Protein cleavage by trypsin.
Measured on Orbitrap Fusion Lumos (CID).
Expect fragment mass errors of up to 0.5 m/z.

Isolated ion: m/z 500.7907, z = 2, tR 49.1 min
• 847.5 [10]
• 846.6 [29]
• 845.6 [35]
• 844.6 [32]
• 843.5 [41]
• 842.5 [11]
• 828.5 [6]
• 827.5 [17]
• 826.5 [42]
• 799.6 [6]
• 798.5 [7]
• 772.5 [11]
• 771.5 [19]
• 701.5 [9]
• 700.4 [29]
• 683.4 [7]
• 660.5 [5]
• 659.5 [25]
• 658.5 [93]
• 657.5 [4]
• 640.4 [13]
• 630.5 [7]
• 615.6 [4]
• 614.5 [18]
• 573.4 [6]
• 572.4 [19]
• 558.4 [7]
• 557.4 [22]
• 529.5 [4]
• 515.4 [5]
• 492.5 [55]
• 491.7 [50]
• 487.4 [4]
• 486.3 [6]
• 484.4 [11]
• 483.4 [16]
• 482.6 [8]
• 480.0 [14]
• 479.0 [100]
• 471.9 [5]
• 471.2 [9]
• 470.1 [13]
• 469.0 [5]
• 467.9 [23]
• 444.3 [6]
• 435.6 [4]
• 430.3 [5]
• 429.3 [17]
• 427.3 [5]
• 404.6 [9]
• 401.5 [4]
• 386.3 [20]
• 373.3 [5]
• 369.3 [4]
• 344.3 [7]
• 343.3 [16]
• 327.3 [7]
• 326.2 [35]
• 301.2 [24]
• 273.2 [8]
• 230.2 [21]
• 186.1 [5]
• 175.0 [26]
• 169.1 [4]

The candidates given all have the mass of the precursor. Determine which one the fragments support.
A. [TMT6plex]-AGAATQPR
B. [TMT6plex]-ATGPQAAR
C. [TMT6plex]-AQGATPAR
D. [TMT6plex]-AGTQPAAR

Answer: C

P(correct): 99%
Ions assigned: y1 175.0 | b1 301.2 | y3 343.3 | a2 401.5 | y4-NH3 427.3 | b2 429.3 | b2 M+1 430.3 | y4 444.3 | b3 486.3 | precursor-H2O²⁺ 491.7 | y5 515.4 | b4 557.4 | b4 M+1 558.4 | y6 572.4 | y6 M+1 573.4 | a5 630.5 | b5-H2O 640.4 | b5 658.5 | b5 M+1 659.5 | y7-NH3 683.4 | y7 700.4 | y7 M+1 701.5 | a7 798.5 | b7 826.5 | b7 M+1 827.5